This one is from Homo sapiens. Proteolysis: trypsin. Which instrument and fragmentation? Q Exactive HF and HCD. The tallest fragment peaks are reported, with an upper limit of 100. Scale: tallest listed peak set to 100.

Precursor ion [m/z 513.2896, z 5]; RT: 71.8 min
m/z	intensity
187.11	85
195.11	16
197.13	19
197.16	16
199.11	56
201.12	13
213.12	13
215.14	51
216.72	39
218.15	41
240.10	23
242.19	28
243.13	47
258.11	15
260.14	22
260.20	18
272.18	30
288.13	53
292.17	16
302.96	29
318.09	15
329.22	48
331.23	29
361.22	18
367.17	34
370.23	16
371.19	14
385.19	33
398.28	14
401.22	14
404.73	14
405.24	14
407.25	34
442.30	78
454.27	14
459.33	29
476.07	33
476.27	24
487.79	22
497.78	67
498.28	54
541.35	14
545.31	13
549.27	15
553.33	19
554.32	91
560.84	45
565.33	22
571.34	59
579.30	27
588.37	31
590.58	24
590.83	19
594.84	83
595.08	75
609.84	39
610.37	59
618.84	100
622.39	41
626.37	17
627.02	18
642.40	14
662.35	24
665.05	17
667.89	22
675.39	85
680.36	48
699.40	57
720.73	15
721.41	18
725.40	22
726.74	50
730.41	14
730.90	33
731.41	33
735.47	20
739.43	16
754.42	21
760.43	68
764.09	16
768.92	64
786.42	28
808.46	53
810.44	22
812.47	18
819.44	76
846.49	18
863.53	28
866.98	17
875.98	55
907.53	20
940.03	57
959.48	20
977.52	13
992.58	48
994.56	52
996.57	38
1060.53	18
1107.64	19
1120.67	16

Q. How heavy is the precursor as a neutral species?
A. 2561.412 Da, calculated as (m/z − 1.00728) × 5.

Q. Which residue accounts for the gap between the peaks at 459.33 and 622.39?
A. The gap amounts to 163.06; the matching residue is tyrosine (Y) at residue mass 163.06.

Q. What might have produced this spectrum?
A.
* SVPTWLKLTSDDVKEQIYKLAK - 99%

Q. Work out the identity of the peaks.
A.
y2: 218.15
y3: 331.23
y4: 459.33
y5: 622.39
y6: 735.47
y7: 863.53
y8: 992.58
y9: 1120.67
y9²⁺: 560.84
y10²⁺: 610.37
y10³⁺: 407.25
y11²⁺: 667.89
y12²⁺: 725.40
y13²⁺: 768.92
y14²⁺: 819.44
y15²⁺: 875.98
y16²⁺: 940.03
y16³⁺: 627.02
y17²⁺: 996.57
y18³⁺: 726.74
y19³⁺: 760.43
y20⁵⁺: 476.07
b2: 187.11
b7: 812.47
y2-NH3: 201.12
y4-NH3: 442.30
y8-H2O²⁺: 487.79
y14-H2O²⁺: 810.44
y15-H2O²⁺: 866.98
internal SDD: 318.09
internal PTW-H2O: 367.17
internal EQI: 371.19
internal PTW: 385.19
internal TWL: 401.22
internal WLKL: 541.35
internal PTWLK: 626.37
y20⁵⁺+i: 476.27